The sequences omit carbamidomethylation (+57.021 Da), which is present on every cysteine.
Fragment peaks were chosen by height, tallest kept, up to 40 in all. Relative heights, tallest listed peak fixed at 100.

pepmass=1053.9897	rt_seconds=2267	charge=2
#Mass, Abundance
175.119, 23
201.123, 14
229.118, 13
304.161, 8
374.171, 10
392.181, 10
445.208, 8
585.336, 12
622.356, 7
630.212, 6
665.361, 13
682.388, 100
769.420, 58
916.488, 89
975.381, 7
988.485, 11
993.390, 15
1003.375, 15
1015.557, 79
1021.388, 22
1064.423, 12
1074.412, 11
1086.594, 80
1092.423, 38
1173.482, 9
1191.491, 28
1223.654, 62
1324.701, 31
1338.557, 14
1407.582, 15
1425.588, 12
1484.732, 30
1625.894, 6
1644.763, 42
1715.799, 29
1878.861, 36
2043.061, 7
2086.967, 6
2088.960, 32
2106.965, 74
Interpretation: EVYACCTHAVFSPPAIER (confidence 99%)
PTMs: only the fixed ones
Monoisotopic mass: 2105.9663 Da
Precursor error: -0.7 ppm
Matched intensity: 92%
Bond coverage: 14 of 17
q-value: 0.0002
Peak labels:
- 175.12: y1+
- 304.16: y2+
- 585.34: y5+
- 682.39: y6+
- 769.42: y7+
- 916.49: y8+
- 1015.56: y9+
- 1086.59: y10+
- 1223.65: y11+
- 1324.70: y12+
- 1484.73: y13+
- 1644.76: y14+
- 1715.80: y15+
- 1878.86: y16+
- 229.12: b2+
- 392.18: b3+
- 1021.39: b8+
- 1092.42: b9+
- 1191.49: b10+
- 1338.56: b11+
- 1425.59: b12+
- 665.36: y6-NH3+
- 374.17: b3-H2O+
- 445.21: b4-H2O+
- 1003.38: b8-H2O+
- 1074.41: b9-H2O+
- 1173.48: b10-H2O+
- 1407.58: b12-H2O+
- 201.12: a2+
- 993.39: a8+
- 1064.42: a9+
- 2106.97: precursor+

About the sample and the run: Experimental condition: organism: Physcomitrella patens. The protease here was trypsin. The mass spectrometer used for acquisition was Q Exactive.